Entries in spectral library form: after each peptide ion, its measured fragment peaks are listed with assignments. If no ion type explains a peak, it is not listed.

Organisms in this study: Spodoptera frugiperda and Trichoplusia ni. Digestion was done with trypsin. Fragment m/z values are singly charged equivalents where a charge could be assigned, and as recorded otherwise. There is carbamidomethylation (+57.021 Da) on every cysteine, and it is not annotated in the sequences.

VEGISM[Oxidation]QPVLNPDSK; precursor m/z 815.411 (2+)
129.103 300 y1-H2O
130.087 110 y1-NH3
147.113 235 y1
187.072 82 internal-EG
197.129 101 internal-PV
200.140 507 internal-LN-CO
201.124 422 a2
212.103 101 internal-NP
213.086 79 internal-PD
216.134 83 y2-H2O
226.119 81 internal-QP
228.135 628 internal-LN
229.118 577 b2
234.145 532 y2
235.075 182 internal-SM[Oxidation]
258.144 97 a3
276.102 99 internal-M[Oxidation]Q
286.140 958 b3
327.203 379 internal-VLN
363.133 236 internal-SM[Oxidation]Q
424.257 146 internal-PVLN
428.214 120 y4-H2O
446.225 999 y4
543.241 107 y5-NH3
560.268 451 y5
633.290 73 b6
673.353 264 y6
869.473 948 y8
979.520 94 y9-H2O
980.509 213 y9-NH3
1167.601 213 y11-CH4SO
1231.600 183 y11
Confidence in the match: high

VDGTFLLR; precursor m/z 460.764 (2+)
120.081 407 immonium F
158.092 146 y1-NH3
175.119 600 y1
187.108 353 a2
215.101 247 b2
271.175 118 y2-NH3
288.203 116 y2
401.287 145 y3
548.356 334 y4
649.404 66 y5
688.410 113 y6-H2O
706.424 999 y6
803.438 227 y7-H2O
821.451 800 y7
Confidence in the match: high

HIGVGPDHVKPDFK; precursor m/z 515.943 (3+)
110.072 999 immonium H
120.081 112 immonium F
129.102 469 y1-H2O
130.086 176 y1-NH3
147.113 267 y1
157.097 28 internal-GV
171.113 28 internal-IG
209.141 31 internal-HV-CO
213.087 86 internal-PD
223.155 631 a2
237.135 55 internal-HV
251.150 288 b2
270.108 37 internal-GPD
276.173 51 y2-H2O
290.161 36 b3-H2O
294.181 423 y2
308.172 28 b3
341.180 58 internal-KPD
360.153 33 internal-PDF
464.262 39 b5
488.250 38 y4-H2O
506.258 162 y4
577.311 38 internal-PDHVK
676.340 118 b7
733.427 33 y6
785.407 88 a8
813.399 120 b8
1121.573 42 y10-H2O
1139.586 73 y10
1295.677 59 y12
Confidence in the match: high

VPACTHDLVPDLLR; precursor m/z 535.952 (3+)
110.071 86 immonium H
133.043 26 immonium C(cam)
141.102 62 internal-PA-CO
158.092 24 y1-NH3
169.097 62 internal-PA
169.133 68 a2
175.119 195 y1
185.092 19 internal-PD-CO
197.128 49 b2
201.123 73 internal-DL-CO
213.087 74 internal-PD
229.118 94 internal-DL
239.114 22 internal-TH
253.093 39 internal-HD
271.176 23 y2-NH3
288.203 31 y2
326.171 76 internal-PDL
329.127 51 internal-PAC
354.139 21 internal-THD
401.287 353 y3
430.175 20 internal-PACT
465.245 19 internal-HDLV
514.170 37 internal-CTHD
516.314 118 y4
567.233 74 internal-PACTH
596.341 48 y5-NH3
613.366 999 y5
666.302 21 b6
669.846 21 y11^2+
682.260 919 internal-PACTHD
712.435 120 y6
781.328 288 b7
825.518 146 y7
866.418 145 a8
894.413 113 b8
940.545 149 y8
1077.605 121 y9
1178.652 57 y10
1409.718 79 y12
1506.771 77 y13
Confidence in the match: high

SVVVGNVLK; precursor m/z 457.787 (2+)
129.102 68 y1-H2O
130.086 37 y1-NH3
147.113 73 y1
159.113 999 a2
171.149 140 internal-VV-CO
172.072 51 internal-GN
185.165 34 internal-VL-CO
186.123 13 internal-NV-CO
187.108 390 b2
199.144 65 internal-VV
213.160 21 internal-VL
214.118 17 internal-NV
242.186 13 y2-H2O
260.197 103 y2
271.140 219 internal-VGN
286.176 67 b3
359.266 36 y3
370.208 143 internal-VVGN
384.224 41 internal-GNVL
424.257 31 b5-H2O
455.299 15 y4-H2O
473.310 19 y4
530.330 235 y5
629.398 204 y6
728.466 237 y7
Confidence in the match: high